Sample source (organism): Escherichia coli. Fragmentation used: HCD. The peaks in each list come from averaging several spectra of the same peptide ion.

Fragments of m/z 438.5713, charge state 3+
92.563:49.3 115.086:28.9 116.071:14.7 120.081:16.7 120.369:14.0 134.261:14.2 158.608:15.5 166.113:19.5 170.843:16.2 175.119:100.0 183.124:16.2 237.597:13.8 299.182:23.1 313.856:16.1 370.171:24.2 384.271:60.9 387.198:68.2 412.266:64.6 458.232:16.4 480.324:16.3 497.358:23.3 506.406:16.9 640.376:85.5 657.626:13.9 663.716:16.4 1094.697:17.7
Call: RAALIDCLAPDR (confidence 0.99)
Modifications: none
Chemical formula: C55H96N18O17S
Cleavages seen: 6 of 11
From protein: Outer membrane protein A (ompA, P0A910)
Position in protein: 317-328
Assigned peaks: 175.119 = y1+ +R; 387.198 = y3+ +PD; 458.232 = y4+ +A; 299.182 = b3+ +RAA; 412.266 = b4+ +L; 640.376 = b6+ +ID; 370.171 = y3-NH3+; 384.271 = a4+